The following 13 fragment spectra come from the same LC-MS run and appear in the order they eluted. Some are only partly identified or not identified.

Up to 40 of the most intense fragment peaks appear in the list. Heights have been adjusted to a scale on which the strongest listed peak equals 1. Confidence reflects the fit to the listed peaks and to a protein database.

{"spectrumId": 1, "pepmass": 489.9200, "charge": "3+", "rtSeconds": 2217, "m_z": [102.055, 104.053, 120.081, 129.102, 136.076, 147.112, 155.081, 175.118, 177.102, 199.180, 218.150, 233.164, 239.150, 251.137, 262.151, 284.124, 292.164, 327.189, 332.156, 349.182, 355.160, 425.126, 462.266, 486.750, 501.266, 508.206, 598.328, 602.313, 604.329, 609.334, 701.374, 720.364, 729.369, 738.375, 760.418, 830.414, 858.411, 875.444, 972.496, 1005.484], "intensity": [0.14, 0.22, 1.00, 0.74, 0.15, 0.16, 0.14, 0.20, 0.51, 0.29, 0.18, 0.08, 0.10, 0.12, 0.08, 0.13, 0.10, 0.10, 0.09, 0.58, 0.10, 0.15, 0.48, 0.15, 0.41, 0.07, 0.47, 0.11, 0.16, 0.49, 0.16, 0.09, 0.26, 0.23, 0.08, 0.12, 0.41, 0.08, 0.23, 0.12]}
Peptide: VRPTSGMEFISSR as its M+1 isotope
Estimated confidence: 90%
Competing matches: nothing close
Calculated mass: 1465.7347 Da | Intensity explained: 55% | Order not shown by the fragments: V1-G6
Fragment annotation: 120.081 -> b2-NH3++ | 349.182 -> y3 | 609.334 -> y5 | 462.266 -> y4 | 598.328 -> b6 | 858.411 -> b8 | 729.369 -> b7 | 738.375 -> y6 | 104.053 -> immonium M | 175.118 -> y1 | 701.374 -> a7 | 102.055 -> immonium E | 830.414 -> a8 | 1005.484 -> b9 | 239.150 -> b2-NH3 | 720.364 -> y6-H2O | 332.156 -> y3-NH3 | 262.151 -> y2

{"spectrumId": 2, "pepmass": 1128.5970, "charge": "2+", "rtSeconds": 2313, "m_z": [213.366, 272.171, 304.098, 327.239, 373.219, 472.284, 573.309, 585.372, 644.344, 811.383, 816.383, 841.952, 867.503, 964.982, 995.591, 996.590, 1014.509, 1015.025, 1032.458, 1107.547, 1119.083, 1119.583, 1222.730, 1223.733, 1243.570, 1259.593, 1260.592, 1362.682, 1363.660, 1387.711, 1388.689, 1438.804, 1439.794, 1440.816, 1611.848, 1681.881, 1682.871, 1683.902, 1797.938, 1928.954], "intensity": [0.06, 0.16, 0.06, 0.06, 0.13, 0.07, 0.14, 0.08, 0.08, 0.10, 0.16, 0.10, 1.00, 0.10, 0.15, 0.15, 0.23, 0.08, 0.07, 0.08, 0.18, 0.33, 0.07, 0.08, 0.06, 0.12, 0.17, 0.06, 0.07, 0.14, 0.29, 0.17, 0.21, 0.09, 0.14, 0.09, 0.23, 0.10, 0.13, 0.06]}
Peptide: KVVMDAGDSENLKPGQIVTPR as its M+2 isotope
Estimated confidence: 70%
Competing matches: KVVMDAGDSEN[Deamidated]LKPGQIVTPR as its M+1 isotope, 30%
Deamidation and a 13C precursor both add about 1 Da.
Fragment annotation (first sequence): 867.503 -> y8 | 1119.583 -> precursor-NH3++ 13C | 1682.871 -> y16 13C | 1119.083 -> precursor-NH3++ | 1438.804 -> y13 | 1260.592 -> b12 13C | 816.383 -> b8 | 272.171 -> y2 | 996.590 -> y9 13C | 995.591 -> y9 | 573.309 -> b5 | 373.219 -> y3 | 1259.593 -> b12 | 1681.881 -> y16 | 1223.733 -> y11 13C | 585.372 -> y5 | 644.344 -> b6 | 1222.730 -> y11 | 1032.458 -> b10 | 472.284 -> y4 | 327.239 -> b3

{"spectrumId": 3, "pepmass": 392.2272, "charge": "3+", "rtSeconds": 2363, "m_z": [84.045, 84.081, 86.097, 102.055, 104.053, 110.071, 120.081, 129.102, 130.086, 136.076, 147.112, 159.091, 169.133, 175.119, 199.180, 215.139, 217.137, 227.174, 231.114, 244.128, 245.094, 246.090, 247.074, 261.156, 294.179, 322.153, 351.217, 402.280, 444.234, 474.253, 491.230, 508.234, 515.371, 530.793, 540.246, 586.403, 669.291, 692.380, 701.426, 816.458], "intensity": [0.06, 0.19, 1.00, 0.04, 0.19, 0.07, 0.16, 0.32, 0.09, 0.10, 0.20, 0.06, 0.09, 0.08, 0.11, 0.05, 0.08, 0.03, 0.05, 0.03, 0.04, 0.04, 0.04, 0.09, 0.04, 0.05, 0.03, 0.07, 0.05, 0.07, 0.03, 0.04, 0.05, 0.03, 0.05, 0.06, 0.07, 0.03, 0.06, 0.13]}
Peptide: ILMDDAIVRK as its M+1 isotope
Estimated confidence: 99%
Competing matches: nothing close
Calculated mass: 1172.6587 Da | Intensity explained: 66% | Order not shown by the fragments: V8-R9
Fragment annotation: 86.097 -> immonium L/I | 129.102 -> y1-H2O | 147.112 -> y1 | 104.053 -> immonium M | 84.081 -> immonium K-NH3 | 816.458 -> y7 | 199.180 -> a2 | 130.086 -> y1-NH3 | 474.253 -> y8++ | 402.280 -> y3 | 701.426 -> y6 | 586.403 -> y5 | 515.371 -> y4 | 247.074 -> MD internal | 351.217 -> y6++ | 227.174 -> b2 | 530.793 -> y9++

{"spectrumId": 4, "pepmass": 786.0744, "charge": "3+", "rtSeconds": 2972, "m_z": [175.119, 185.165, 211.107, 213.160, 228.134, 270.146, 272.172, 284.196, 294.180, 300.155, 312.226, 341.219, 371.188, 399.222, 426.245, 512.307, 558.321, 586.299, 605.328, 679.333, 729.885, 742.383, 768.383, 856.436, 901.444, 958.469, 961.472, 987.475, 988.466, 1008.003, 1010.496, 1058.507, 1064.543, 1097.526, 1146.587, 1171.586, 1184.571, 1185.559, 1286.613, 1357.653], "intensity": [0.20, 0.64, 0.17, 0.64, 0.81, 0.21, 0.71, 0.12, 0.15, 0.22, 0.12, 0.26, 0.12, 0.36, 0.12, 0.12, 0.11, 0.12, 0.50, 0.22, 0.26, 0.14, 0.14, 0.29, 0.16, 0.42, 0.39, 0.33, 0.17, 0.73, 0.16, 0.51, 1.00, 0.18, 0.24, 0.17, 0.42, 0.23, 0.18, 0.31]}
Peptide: VQIVNNNN[Deamidated]GERLETYAIPGPR as its M+1 isotope
Estimated confidence: 60%
Competing matches: VQIVNN[Deamidated]NNGERLETYAIPGPR as its M+1 isotope, 10%; VQIVNNN[Deamidated]NGERLETYAIPGPR as its M+1 isotope, 5%
Fragment annotation (first sequence): 1064.543 -> y19++ | 228.134 -> b2 | 1008.003 -> y18++ | 272.172 -> y2 | 958.469 -> y17++ | 341.219 -> b3 | 729.885 -> y13++ | 175.119 -> y1 | 211.107 -> b2-NH3 | 901.444 -> y16++ | 426.245 -> y4

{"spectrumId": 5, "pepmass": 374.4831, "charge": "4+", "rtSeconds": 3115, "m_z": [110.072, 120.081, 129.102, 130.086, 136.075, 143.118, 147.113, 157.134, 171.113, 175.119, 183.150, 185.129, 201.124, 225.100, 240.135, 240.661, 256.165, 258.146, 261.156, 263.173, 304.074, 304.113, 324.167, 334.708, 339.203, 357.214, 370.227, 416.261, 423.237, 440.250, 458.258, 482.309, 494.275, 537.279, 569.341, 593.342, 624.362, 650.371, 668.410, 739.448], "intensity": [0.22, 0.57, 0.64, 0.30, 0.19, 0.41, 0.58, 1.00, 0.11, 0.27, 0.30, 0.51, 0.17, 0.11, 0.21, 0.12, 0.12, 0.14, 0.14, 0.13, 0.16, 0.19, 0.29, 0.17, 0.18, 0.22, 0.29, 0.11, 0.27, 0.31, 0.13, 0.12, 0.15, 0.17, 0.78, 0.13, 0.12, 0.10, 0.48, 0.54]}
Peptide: EKSLIALAVSHVVK as its M+1 isotope
Estimated confidence: 99%
Competing matches: nothing close
Calculated mass: 1492.8977 Da | Intensity explained: 50% | Order not shown by the fragments: E1-K2, S3-L4, I5-L7, H11-V13
Fragment annotation: 569.341 -> y5 | 129.102 -> y1-H2O | 147.113 -> y1 | 739.448 -> y7 | 668.410 -> y6 | 440.250 -> b4-H2O | 130.086 -> y1-NH3 | 324.167 -> VSH internal | 370.227 -> y7++ | 423.237 -> VSHV internal | 110.072 -> immonium H | 240.135 -> b2-H2O | 334.708 -> y6++ | 258.146 -> b2 | 458.258 -> b4 | 482.309 -> y4 | 256.165 -> ALA internal

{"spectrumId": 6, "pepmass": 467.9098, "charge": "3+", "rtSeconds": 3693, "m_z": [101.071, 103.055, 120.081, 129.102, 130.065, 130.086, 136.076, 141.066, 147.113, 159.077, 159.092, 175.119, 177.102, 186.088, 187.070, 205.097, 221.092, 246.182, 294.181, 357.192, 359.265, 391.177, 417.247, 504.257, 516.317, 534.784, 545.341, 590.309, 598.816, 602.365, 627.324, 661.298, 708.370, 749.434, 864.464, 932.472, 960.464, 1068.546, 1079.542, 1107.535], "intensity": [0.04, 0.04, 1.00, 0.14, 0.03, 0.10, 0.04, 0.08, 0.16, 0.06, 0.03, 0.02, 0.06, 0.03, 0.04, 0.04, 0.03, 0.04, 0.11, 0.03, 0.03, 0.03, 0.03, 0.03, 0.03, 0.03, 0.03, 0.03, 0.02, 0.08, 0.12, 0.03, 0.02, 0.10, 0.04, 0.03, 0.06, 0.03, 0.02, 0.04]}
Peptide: FGQFGRDWLFK as its M+1 isotope
Estimated confidence: 99%
Competing matches: nothing close
Calculated mass: 1399.7037 Da | Intensity explained: 69% | Order not shown by the fragments: F4-G5, D7-L9
Fragment annotation: 120.081 -> immonium F | 147.113 -> y1 | 129.102 -> y1-H2O | 627.324 -> y10++ | 294.181 -> y2 | 130.086 -> y1-NH3 | 177.102 -> a2 | 205.097 -> b2 | 1107.535 -> b9 | 101.071 -> immonium Q | 864.464 -> y6 | 534.784 -> y8++ | 186.088 -> GQ internal | 159.092 -> immonium W | 1079.542 -> a9 | 598.816 -> y9++ | 708.370 -> y5

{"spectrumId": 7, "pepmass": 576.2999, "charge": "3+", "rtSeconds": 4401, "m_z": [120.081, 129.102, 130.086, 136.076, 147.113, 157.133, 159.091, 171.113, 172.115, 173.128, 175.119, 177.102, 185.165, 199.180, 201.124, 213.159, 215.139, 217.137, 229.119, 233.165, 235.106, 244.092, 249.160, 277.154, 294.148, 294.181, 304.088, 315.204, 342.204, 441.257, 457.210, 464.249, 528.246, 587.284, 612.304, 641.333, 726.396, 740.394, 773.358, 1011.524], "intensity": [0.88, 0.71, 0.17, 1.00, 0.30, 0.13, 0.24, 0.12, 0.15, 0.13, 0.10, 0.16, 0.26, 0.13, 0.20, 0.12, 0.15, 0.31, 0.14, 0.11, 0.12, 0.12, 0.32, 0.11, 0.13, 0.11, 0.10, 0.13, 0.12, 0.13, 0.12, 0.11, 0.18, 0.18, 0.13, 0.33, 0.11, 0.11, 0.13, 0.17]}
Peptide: QDAITTLNEVIAYM[Oxidation]K as its M+1 isotope
Estimated confidence: 98%
Competing matches: nothing close
Calculated mass: 1724.8655 Da | Intensity explained: 42% | Order not shown by the fragments: Q1-D2, A3-E9
Fragment annotation: 136.076 -> immonium Y | 129.102 -> y1-H2O | 641.333 -> y5 | 147.113 -> y1 | 528.246 -> y4 | 130.086 -> y1-NH3 | 294.148 -> y2 | 612.304 -> b6-H2O | 457.210 -> y3 | 244.092 -> b2 | 342.204 -> EVI internal | 464.249 -> y4-CH4SO | 740.394 -> y6

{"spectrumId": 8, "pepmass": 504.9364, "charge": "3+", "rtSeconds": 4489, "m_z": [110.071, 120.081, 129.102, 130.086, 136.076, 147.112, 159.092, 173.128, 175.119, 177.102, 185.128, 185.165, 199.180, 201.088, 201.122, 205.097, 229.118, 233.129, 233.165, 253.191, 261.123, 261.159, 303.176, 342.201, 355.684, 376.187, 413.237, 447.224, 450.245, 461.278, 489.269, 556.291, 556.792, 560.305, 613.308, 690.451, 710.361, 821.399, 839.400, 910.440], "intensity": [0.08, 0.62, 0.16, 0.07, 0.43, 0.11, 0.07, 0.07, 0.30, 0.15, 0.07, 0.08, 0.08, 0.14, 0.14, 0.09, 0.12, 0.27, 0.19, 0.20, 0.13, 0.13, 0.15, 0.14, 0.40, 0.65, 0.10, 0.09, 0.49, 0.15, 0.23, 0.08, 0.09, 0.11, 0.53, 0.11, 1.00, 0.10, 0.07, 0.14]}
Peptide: IFDLIAEPYFQR as its M+1 isotope
Estimated confidence: 99%
Competing matches: nothing close
Calculated mass: 1510.7820 Da | Intensity explained: 80% | Order not shown by the fragments: I1-F2
Fragment annotation: 710.361 -> y5 | 376.187 -> b3 | 120.081 -> immonium F | 613.308 -> y4 | 450.245 -> y3 | 136.076 -> immonium Y | 355.684 -> y5++ | 175.119 -> y1 | 233.129 -> PY-CO internal | 489.269 -> b4 | 233.165 -> a2 | 461.278 -> a4 | 303.176 -> y2 | 910.440 -> y7 | 201.088 -> AE internal | 342.201 -> DLI internal | 201.122 -> DL-CO internal | 261.123 -> PY internal | 261.159 -> b2 | 229.118 -> DL internal | 821.399 -> y6-H2O | 413.237 -> DLIA internal | 839.400 -> y6 | 185.128 -> IA internal

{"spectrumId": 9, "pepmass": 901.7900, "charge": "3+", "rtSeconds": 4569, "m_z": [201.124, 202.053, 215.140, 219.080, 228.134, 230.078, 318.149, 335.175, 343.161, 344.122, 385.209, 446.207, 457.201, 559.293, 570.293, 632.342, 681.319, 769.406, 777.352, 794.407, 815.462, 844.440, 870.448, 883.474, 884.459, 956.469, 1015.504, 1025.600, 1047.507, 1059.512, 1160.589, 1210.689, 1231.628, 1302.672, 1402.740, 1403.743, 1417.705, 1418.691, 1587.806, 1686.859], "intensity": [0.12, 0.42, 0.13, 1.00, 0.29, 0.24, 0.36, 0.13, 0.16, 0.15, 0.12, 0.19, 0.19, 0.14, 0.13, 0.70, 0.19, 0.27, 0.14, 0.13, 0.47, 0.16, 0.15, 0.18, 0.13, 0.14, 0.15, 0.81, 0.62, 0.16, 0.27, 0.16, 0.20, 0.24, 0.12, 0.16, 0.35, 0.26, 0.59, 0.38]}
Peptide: AM[Oxidation]VQLNDNIVGLDAAIFMHPTTWK as its M+2 isotope
Estimated confidence: 95%
Competing matches: nothing close
Calculated mass: 2700.3404 Da | Intensity explained: 60% | Order not shown by the fragments: A1-M2, N6-I9, G11-L12, F17-M18, P20-K24
Fragment annotation: 219.080 -> b2 | 632.342 -> y5 | 1047.507 -> y8 | 1587.806 -> y14 | 1686.859 -> y15 | 318.149 -> b3 | 1417.705 -> y12 | 228.134 -> VQ internal | 1160.589 -> y9 | 769.406 -> y6 | 1302.672 -> y11 | 230.078 -> ND internal | 1231.628 -> y10 | 446.207 -> b4 | 343.161 -> LND internal | 1015.504 -> b9 | 344.122 -> NDN internal | 559.293 -> b5 | 794.407 -> y14++ | 385.209 -> y6++

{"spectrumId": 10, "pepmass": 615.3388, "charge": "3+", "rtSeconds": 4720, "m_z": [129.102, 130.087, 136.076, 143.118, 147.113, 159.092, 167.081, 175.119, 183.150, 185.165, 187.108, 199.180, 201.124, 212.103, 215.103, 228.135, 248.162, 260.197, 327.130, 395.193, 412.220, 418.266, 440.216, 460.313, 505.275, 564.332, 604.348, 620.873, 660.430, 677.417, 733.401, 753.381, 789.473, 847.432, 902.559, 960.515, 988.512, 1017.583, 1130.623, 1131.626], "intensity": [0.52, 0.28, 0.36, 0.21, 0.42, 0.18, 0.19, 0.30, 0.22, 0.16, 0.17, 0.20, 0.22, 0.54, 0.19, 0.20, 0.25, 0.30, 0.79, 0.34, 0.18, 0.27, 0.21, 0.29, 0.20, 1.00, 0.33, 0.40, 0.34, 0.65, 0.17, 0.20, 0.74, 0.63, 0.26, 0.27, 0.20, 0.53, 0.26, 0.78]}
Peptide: VDVANTLGLINEWGITK as its M+1 isotope
Estimated confidence: 98%
Competing matches: nothing close
Calculated mass: 1841.9887 Da | Intensity explained: 36% | Order not shown by the fragments: V1-D2, V3-L7, G8-L9, N11-E12, G14-I15
Fragment annotation: 1131.626 -> y10 13C | 847.432 -> y7 | 129.102 -> y1-H2O | 147.113 -> y1 | 604.348 -> y5 | 130.087 -> y1-NH3 | 418.266 -> y4 | 960.515 -> y8 | 1130.623 -> y10 | 248.162 -> y2 | 201.124 -> y4-NH3++ | 753.381 -> b8-NH3 | 215.103 -> b2 | 159.092 -> immonium W | 187.108 -> a2

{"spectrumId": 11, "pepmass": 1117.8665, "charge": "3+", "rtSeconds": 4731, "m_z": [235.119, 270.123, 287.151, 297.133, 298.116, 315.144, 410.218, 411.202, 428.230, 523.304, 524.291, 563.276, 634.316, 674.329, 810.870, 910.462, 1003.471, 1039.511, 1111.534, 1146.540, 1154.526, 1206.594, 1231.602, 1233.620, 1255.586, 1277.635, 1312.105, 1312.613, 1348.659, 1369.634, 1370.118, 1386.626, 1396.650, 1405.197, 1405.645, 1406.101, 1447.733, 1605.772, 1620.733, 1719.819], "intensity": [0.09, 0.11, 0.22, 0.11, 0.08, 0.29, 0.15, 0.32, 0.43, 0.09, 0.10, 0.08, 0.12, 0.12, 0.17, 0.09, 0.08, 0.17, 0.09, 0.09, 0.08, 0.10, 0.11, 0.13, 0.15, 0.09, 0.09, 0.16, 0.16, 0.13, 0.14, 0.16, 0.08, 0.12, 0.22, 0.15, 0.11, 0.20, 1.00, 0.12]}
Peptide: QWLIAN[Deamidated]GFQGLDGQTVPHMTDEYIASVSDR as its M+2 isotope
Estimated confidence: 85%
Competing matches: nothing close
Calculated mass: 3348.5721 Da | Intensity explained: 72% | Order not shown by the fragments: Q1-W2, I4-A5, G7-D12, G13-T15, P17-H18, Y23-I24, S26-R30
Fragment annotation: 1620.733 -> y14 | 428.230 -> b3 | 411.202 -> b3-NH3 | 315.144 -> b2 | 287.151 -> a2 | 810.870 -> y14++ | 1039.511 -> y9 | 1386.626 -> y12 | 1312.613 -> y24++ 13C | 410.218 -> b3-H2O | 1255.586 -> y11 | 1369.634 -> y25++ | 1719.819 -> y15 | 634.316 -> y6 | 297.133 -> b2-H2O | 524.291 -> b4-NH3 | 235.119 -> PH internal | 1111.534 -> precursor-NH3+++ | 523.304 -> b4-H2O | 910.462 -> y8 | 1312.105 -> y24++ | 1003.471 -> y18++ | 298.116 -> b2-NH3 | 563.276 -> y5 | 1154.526 -> y10 | 1396.650 -> y26-NH3++

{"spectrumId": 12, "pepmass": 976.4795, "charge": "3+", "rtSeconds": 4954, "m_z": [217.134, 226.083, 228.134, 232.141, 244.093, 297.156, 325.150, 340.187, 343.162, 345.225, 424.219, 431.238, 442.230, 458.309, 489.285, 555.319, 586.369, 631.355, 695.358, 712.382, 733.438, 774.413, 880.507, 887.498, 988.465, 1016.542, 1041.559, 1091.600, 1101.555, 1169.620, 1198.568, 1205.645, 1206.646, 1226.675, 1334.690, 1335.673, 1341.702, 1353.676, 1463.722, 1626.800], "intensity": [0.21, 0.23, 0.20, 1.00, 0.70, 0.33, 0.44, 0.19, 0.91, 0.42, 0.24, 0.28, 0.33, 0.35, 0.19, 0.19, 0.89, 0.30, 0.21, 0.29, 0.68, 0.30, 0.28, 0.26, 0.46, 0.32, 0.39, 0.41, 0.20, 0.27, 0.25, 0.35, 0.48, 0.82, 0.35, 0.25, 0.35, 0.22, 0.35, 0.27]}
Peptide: ENVVLGFDNLAQYEENNPFFGALIGR as its M+1 isotope
Estimated confidence: 55%
Competing matches: ENVVLGFDNLAQ[Deamidated]YEENNPFFGALIGR, 30%; ENVVLGFDN[Deamidated]LAQYEENNPFFGALIGR, 5%; ENVVLGFDNLAQYEEN[Deamidated]NPFFGALIGR, 5%
Deamidation and a 13C precursor both add about 1 Da.
Fragment annotation (first sequence): 232.141 -> y2 | 343.162 -> b3 | 586.369 -> y6 | 244.093 -> b2 | 733.438 -> y7 | 1206.646 -> y11 13C | 988.465 -> b9 | 325.150 -> b3-H2O | 345.225 -> y3 | 1091.600 -> y10 | 458.309 -> y4 | 1334.690 -> y12 | 1463.722 -> b13 | 1205.645 -> y11 | 442.230 -> b4 | 880.507 -> y8 | 1626.800 -> y14 | 424.219 -> b4-H2O | 226.083 -> b2-H2O | 228.134 -> NL internal | 1101.555 -> b10 | 489.285 -> y9++ | 555.319 -> b5

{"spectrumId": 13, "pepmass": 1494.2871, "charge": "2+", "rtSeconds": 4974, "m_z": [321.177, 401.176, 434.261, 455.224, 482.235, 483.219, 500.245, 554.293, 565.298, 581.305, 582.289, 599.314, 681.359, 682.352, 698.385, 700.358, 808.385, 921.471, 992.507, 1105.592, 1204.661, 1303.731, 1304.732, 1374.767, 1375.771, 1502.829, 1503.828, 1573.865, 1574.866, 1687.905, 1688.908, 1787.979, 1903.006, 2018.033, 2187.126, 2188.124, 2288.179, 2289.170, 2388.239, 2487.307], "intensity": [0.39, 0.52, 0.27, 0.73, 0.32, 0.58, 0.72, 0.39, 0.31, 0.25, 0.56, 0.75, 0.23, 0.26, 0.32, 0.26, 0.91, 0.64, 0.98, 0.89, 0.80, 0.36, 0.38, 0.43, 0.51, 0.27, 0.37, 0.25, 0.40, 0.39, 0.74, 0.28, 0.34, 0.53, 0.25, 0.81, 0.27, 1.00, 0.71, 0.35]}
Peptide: AGSNAVVVTGLDDVN[Deamidated]AQAVVLAINEMLSSK as its M+1 isotope
Estimated confidence: 85%
Competing matches: nothing close
Calculated mass: 2985.5329 Da | Intensity explained: 87% | Order not shown by the fragments: A1-A5, G10-L11, N24-E25, S28-K30
Fragment annotation: 2289.170 -> y22 | 992.507 -> y9 | 808.385 -> y7 | 1105.592 -> y10 | 2188.124 -> y21 | 1204.661 -> y11 | 599.314 -> b7 | 1688.908 -> y16 | 500.245 -> b6 | 2388.239 -> y23 | 921.471 -> y8 | 483.219 -> b6-NH3 | 582.289 -> b7-NH3 | 2018.033 -> y19 | 401.176 -> b5 | 1375.771 -> y13 13C | 1374.767 -> y13 | 1574.866 -> y15 13C | 321.177 -> y3 | 1304.732 -> y12 13C | 1503.828 -> y14 13C | 1303.731 -> y12 | 2487.307 -> y24 | 1903.006 -> y18 | 482.235 -> b6-H2O | 698.385 -> b8 | 565.298 -> y5 | 1787.979 -> y17 | 434.261 -> y4 | 1502.829 -> y14 | 581.305 -> b7-H2O | 1573.865 -> y15 | 681.359 -> b8-NH3

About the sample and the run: Material from Maribacter sp. MAR_2009_72 was analysed. Sample conditions: strain: MAR_2009_72 (DSM 29384); material: cells; medium: HaHa_100V with 0.3 g/L casamino acids; treatment: galactose; dose: 2 g/L; time: harvest at OD600 0.25. Proteolytic enzyme: trypsin. The spectra come from Q Exactive HF, and fragmentation was by HCD.